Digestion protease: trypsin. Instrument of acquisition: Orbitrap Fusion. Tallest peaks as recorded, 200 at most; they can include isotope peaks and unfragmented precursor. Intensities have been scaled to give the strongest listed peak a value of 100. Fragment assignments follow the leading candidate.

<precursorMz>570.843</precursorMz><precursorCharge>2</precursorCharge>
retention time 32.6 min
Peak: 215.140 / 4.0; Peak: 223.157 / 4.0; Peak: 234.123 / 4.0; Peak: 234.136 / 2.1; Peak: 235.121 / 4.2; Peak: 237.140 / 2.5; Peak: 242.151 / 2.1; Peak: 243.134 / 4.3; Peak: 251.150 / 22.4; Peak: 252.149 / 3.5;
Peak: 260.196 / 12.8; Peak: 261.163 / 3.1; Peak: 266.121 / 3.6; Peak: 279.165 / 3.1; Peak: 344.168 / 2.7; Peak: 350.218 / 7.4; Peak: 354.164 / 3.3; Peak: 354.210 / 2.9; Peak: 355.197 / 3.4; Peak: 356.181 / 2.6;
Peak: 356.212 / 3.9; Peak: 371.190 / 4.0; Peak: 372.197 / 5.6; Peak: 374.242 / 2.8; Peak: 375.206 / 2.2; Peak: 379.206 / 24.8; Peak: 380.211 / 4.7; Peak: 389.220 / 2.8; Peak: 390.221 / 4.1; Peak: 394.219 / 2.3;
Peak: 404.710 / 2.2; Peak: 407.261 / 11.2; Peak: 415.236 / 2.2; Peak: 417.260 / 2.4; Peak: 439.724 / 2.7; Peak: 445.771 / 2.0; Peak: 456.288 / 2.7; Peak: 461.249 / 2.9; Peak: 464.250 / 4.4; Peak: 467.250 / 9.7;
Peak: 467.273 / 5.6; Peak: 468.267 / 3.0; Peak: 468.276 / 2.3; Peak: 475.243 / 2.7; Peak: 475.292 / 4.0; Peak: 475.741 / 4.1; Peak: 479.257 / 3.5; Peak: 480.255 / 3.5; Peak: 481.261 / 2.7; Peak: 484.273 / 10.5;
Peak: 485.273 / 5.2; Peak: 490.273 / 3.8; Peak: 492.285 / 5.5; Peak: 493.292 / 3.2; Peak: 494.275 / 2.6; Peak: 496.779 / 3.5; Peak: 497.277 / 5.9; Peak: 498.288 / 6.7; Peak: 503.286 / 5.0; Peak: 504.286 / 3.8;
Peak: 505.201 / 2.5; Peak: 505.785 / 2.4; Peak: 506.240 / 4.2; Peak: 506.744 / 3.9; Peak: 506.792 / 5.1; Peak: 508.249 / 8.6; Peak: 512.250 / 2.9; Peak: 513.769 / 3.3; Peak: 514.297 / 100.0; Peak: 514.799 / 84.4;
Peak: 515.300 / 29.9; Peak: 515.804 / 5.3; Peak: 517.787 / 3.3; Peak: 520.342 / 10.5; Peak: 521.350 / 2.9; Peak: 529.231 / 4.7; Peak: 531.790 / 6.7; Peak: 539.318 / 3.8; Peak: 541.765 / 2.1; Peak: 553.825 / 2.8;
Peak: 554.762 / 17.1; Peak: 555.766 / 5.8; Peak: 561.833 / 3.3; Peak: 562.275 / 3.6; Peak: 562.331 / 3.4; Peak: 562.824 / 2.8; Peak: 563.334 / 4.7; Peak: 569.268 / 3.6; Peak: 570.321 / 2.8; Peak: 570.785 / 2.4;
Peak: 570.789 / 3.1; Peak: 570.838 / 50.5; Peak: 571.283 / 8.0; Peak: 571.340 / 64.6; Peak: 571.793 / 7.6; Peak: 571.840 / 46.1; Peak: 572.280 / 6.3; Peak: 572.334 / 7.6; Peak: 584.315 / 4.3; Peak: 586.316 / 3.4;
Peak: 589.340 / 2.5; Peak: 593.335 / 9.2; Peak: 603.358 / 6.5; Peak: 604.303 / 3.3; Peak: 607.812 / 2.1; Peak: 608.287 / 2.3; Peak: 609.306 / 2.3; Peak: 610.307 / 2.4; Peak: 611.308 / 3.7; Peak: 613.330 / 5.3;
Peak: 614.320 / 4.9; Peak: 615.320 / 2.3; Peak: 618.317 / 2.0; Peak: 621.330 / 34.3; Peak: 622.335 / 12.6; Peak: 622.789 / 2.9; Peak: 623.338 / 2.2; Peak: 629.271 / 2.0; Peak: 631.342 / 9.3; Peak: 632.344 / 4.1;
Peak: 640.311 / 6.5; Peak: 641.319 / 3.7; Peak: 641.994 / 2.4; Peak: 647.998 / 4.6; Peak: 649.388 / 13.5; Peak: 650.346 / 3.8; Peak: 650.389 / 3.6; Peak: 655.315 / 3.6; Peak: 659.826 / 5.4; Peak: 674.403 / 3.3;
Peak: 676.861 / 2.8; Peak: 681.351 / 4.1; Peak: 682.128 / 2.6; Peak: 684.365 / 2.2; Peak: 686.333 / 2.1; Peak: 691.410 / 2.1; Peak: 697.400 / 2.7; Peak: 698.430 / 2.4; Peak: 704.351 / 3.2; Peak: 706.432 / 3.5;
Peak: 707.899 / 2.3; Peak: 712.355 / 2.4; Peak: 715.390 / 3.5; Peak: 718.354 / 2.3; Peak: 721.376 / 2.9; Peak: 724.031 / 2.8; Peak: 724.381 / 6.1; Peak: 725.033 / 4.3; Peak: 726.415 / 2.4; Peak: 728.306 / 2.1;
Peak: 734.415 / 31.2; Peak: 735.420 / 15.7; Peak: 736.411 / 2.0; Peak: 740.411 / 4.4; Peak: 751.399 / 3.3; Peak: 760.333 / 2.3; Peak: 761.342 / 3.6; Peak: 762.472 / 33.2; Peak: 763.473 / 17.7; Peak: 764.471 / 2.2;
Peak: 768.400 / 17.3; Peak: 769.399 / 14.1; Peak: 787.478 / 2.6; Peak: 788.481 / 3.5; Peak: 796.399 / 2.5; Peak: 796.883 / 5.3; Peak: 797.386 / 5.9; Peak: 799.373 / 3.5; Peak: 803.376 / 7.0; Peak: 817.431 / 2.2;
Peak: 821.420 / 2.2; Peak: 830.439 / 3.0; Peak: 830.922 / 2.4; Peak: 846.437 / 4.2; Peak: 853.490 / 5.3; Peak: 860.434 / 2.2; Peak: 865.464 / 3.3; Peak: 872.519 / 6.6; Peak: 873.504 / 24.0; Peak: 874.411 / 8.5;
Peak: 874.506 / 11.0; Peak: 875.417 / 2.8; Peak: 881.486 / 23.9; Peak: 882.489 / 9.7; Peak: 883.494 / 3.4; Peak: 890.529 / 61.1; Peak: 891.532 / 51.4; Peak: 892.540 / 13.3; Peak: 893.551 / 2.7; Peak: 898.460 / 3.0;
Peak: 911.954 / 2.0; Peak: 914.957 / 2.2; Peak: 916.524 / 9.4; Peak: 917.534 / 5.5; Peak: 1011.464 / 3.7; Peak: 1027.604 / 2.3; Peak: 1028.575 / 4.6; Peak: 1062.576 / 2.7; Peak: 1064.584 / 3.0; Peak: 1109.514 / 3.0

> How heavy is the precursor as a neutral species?
In daltons, 1139.671, from (m/z − 1.00728) × 2.

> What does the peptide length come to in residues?
It contains 9 residues.

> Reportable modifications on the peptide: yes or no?
No, there is none to report.

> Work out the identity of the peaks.
260.196  y2
407.261  y3
520.342  y4
649.388  y5
762.472  y6
890.529  y7
445.771  y7^2
1027.604  y8
514.297  y8^2
251.150  b2
379.206  b3
492.285  b4
621.330  b5
734.415  b6
881.486  b7
872.519  y7-H2O
873.504  y7-NH3
505.785  y8-NH3^2
604.303  b5-NH3
223.157  a2
593.335  a5
853.490  a7
561.833  precursor-H2O^2
562.331  precursor-NH3^2
570.838  precursor^2
215.140  int(IE-CO)
243.134  int(IE)
266.121  int(HQ)
371.190  int(QIE)
374.242  int(LFL)
484.273  int(QIEL)
503.286  int(IELF)
508.249  int(HQIE)
380.211  b3 13C
485.273  int(QIEL) 13C
493.292  b4 13C
514.799  y8^2 13C
515.300  y8^2 13C2
515.804  y8^2 13C3
521.350  y4 13C
571.340  precursor^2 13C
571.840  precursor^2 13C2
622.335  b5 13C
623.338  b5 13C2
650.389  y5 13C
735.420  b6 13C
763.473  y6 13C
764.471  y6 13C2
874.506  y7-NH3 13C
882.489  b7 13C
883.494  b7 13C2
891.532  y7 13C
892.540  y7 13C2

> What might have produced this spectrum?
{"IHQIELFLK": 0.99}

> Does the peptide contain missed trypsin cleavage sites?
None were missed.

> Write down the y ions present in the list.
y2, y3, y4, y5, y6, y7 and y8.

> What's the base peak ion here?
The annotation at m/z 514.297 is y8^2, which stands for the last 8 residues (HQIELFLK), charge 2+.